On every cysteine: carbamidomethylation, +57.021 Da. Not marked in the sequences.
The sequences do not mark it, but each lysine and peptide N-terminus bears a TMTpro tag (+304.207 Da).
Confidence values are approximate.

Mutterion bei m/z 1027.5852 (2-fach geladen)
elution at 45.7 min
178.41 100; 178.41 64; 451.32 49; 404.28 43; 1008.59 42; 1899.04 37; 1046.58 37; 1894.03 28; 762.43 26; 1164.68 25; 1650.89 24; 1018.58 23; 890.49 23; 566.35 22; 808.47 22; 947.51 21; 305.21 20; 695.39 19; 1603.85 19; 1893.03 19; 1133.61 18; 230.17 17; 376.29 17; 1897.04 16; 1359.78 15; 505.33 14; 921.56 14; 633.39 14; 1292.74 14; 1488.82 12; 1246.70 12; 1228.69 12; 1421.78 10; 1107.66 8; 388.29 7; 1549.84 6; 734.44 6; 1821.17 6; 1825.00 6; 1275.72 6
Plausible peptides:
* VTQEQGVSLLEDK, 99%
Calculated mass: 2053.1552 Da
Cleavages seen: 12 of 12
Taxon: Homo sapiens
Order taken from the database: none
Ion assignments: 305.21 (whole tag), 376.29 (a1+), 404.28 (b1+), 451.32 (y1+), 505.33 (b2+), 566.35 (y2+), 633.39 (b3+), 695.39 (y3+), 734.44 (a4+), 762.43 (b4+), 808.47 (y4+), 890.49 (b5+), 921.56 (y5+), 947.51 (b6+), 1008.59 (y6+), 1018.58 (precursor-H2O++), 1046.58 (b7+), 1107.66 (y7+), 1133.61 (b8+), 1164.68 (y8+), 1228.69 (b9-H2O+), 1246.70 (b9+), 1275.72 (y9-NH3+), 1292.74 (y9+), 1359.78 (b10+), 1421.78 (y10+), 1488.82 (b11+), 1549.84 (y11+), 1603.85 (b12+), 1650.89 (y12+)

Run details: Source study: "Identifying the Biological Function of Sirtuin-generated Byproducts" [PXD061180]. Source organism: Homo sapiens. Experimental condition: strain: HCT116; material: cell lysate; extract: soluble fraction after 48-58 °C heat gradient; multiplexed treatments: water control, O-acetyl-ADP-ribose, ADP-ribose, nicotinamide, NAD, AMP (1 mM each). The protein sample was treated with trypsin for digestion. Instrument: Orbitrap Fusion Lumos (fragmentation by HCD).